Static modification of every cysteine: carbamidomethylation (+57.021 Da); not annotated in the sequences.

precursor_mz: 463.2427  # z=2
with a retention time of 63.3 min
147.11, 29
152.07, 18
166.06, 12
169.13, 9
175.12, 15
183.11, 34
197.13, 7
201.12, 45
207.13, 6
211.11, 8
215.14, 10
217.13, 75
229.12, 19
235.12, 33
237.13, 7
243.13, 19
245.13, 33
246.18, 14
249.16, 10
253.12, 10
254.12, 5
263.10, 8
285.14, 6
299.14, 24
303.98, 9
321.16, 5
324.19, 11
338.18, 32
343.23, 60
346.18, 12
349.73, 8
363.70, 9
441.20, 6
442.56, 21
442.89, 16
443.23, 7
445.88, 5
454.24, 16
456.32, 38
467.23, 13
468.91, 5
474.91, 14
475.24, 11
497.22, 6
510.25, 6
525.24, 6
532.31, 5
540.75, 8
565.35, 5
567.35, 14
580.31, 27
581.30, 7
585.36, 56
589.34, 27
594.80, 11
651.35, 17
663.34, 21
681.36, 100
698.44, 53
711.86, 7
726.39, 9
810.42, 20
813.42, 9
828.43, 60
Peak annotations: y1 175.12; a2 217.13; b2 245.13; y2-NH3 321.16; y2 338.18; precursor-H2O++ 454.24; y3 467.23; y4 580.31; y5 681.36; y6-H2O 810.42; y6 828.43
Match: PFTLEYR
Confidence: 99%
Mods: none | Elemental formula: C44H64N10O12 | Theoretical neutral mass: 924.4705 Da | Precursor mass error: +0.4 ppm | Share of listed intensity explained: 32% | Bond coverage: 6 of 6 | Source protein: Inorganic pyrophosphatase (PPA1, P37980) | Position in protein: 12-18 | Neutral mass: 924.471 Da | Order not fixed by the main ion series: none

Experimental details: Species: Bos taurus. Sample conditions: material: testes parenchyma. Enzyme: trypsin. Instrument and fragmentation method: Q Exactive, HCD.